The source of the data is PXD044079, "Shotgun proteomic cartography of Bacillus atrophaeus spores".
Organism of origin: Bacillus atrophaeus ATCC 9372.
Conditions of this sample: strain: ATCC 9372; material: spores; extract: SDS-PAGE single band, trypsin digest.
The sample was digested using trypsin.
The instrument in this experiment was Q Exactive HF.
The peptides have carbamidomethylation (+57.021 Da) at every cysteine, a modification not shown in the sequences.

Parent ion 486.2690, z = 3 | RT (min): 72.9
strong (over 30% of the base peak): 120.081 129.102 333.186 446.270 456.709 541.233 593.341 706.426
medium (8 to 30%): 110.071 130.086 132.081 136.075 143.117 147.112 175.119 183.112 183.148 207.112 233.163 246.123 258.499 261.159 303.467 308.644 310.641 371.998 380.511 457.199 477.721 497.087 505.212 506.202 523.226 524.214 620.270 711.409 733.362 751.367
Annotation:
  175.119 y1 +R
  333.186 y3 +SA
  446.270 y4 +I
  593.341 y5 +F
  706.426 y6 +I
  541.233 b5
  751.367 b7 +PI
  523.226 b5-H2O
  524.214 b5-NH3
  620.270 b6-H2O
  310.641 b6-H2O++
  733.362 b7-H2O
  233.163 int IF-CO
  261.159 int IF
  110.071 H immonium
  120.081 F immonium
Best candidate: QHSTSPIIFISAR
Estimated confidence: secure
Modifications: none | Formula: C65H105N19O19 | Monoisotopic mass: 1455.7834 Da | Bond coverage: 6 of 12 | Measured neutral mass: 1455.785 Da | Order not shown by the fragments: Q1-S5, P6-I7, S11-A12